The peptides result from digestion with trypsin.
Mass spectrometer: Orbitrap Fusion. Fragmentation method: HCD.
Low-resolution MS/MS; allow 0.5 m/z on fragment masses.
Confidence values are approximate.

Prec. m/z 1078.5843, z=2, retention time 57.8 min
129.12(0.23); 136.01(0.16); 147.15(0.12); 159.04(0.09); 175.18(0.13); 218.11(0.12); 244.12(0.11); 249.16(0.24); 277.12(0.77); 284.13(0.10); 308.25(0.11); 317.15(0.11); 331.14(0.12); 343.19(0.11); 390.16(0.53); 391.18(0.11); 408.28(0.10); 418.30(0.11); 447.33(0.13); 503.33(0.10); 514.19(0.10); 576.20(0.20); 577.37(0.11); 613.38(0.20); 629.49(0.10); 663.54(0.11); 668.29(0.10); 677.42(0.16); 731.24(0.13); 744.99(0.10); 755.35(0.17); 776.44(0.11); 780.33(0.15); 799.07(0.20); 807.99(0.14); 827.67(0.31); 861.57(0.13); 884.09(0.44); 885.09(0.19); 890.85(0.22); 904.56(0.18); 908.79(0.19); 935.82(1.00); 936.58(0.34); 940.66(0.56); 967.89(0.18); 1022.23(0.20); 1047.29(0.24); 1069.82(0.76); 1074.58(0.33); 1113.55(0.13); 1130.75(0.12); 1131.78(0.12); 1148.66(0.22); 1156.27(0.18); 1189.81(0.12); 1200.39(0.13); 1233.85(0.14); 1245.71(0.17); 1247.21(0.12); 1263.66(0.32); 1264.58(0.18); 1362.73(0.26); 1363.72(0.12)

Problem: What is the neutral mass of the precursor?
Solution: Neutral mass = 2 × (m/z − 1.00728) = 2155.154 Da.

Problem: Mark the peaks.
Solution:
y1 +K 147.15
y2 +A 218.11
y3 +L 331.14
y4 +S 418.30
y6 +GT 576.20
y7 +T 677.42
y11 1148.66
y12 +D 1263.66
y13 +V 1362.73
y14(2+) +F 755.35
y15(2+) +S 799.07
y16(2+) +G 827.67
y17(2+) +I 884.09
y18(2+) +I 940.66
y19(2+) +Y 1022.23
b2 +IY 277.12
b3 +I 390.16
b4 +I 503.33
y1-H2O 129.12
b7-H2O 776.44
a2 249.16
p-H2O(2+) 1069.82
imm(Y) 136.01
b3 iso1 391.18
y12 iso1 1264.58
y13 iso1 1363.72

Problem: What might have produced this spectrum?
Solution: IYIIGSFVDKNTQTGTSLAK - firm, 99%

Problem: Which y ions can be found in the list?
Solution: y1, y2, y3, y4, y6, y7, y11, y12, y13, y14, y15, y16, y17, y18 and y19.

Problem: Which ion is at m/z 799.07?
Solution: m/z 799.07 represents y15(2+), namely the last 15 residues (SFVDKNTQTGTSLAK), charge 2+.

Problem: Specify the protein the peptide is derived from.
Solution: tRNA methyltransferase 10 homolog C (Trmt10c, Q3UFY8), residues 301 to 320.

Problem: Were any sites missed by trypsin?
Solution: n = 1; after K10.